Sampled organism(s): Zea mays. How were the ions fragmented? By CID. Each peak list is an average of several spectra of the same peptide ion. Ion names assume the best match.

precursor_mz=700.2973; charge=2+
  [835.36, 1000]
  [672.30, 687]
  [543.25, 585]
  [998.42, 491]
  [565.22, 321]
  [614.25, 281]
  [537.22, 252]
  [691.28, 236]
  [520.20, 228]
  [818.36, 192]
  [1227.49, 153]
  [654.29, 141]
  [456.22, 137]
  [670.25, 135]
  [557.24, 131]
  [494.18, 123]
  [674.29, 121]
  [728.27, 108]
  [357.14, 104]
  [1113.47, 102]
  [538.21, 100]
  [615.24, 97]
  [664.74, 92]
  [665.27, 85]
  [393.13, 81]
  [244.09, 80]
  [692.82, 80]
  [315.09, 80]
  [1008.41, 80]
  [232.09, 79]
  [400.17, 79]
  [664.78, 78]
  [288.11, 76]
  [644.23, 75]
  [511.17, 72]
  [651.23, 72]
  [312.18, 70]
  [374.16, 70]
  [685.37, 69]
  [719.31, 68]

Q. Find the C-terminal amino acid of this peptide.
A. Arginine, i.e. R.

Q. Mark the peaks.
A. [(288.11, "b3"), (312.18, "y2"), (393.13, "int(DNY)"), (456.22, "y4"), (494.18, "int(TDNY)"), (537.22, "a5"), (543.25, "y5"), (565.22, "b5"), (614.25, "y10++"), (654.29, "y6-H2O"), (664.78, "y11++"), (665.27, "y11++ isotope"), (672.30, "y6"), (691.28, "prec-H2O++"), (728.27, "b6"), (818.36, "y7-NH3"), (835.36, "y7"), (998.42, "y8"), (1227.49, "y10")]

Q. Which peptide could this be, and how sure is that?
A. {"ATDNYYESGSHR": "high"}